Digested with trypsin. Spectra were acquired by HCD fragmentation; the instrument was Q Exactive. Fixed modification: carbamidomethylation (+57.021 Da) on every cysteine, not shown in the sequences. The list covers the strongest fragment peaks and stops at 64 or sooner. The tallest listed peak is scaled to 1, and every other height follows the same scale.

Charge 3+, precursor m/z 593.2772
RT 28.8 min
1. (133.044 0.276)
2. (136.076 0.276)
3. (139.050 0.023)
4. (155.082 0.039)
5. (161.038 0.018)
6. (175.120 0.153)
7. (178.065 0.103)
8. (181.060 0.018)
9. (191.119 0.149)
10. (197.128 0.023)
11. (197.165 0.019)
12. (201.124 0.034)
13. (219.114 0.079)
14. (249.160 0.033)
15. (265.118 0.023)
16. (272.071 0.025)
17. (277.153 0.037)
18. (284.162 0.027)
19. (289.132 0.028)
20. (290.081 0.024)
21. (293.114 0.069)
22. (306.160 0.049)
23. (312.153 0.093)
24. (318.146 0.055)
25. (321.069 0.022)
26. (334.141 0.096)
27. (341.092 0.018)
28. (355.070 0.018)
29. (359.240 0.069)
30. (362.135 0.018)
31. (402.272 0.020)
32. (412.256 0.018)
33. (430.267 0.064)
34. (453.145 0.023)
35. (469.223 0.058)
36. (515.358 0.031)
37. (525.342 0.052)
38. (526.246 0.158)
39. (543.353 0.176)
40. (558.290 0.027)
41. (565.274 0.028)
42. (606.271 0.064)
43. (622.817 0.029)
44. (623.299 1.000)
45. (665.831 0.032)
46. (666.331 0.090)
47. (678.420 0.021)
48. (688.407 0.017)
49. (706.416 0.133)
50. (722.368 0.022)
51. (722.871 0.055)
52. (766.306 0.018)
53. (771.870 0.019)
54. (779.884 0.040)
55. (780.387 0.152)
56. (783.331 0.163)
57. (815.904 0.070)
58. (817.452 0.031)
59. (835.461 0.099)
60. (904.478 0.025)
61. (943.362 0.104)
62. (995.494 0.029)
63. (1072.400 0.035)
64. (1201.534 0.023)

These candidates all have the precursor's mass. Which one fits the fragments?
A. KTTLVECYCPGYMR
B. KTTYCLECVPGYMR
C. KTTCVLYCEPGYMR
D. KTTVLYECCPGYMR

Candidate D: KTTVLYECCPGYMR.

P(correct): 99%
Ion assignments:
175.120 y1
306.160 y2
469.223 y3
526.246 y4
623.299 y5
312.153 y5 2+
783.331 y6
943.362 y7
1072.400 y8
430.267 b4
543.353 b5
706.416 b6
835.461 b7
995.494 b8
289.132 y2-NH3
606.271 y5-NH3
766.306 y6-NH3
412.256 b4-H2O
525.342 b5-H2O
688.407 b6-H2O
817.452 b7-H2O
402.272 a4
515.358 a5
678.420 a6
155.082 int PG
201.124 int TV
249.160 int LY-CO
265.118 int YE-CO
272.071 int EC-H2O
277.153 int LY
290.081 int EC
293.114 int YE
318.146 int PGY
321.069 int CC
453.145 int YEC
133.044 immonium C(cam)
136.076 immonium Y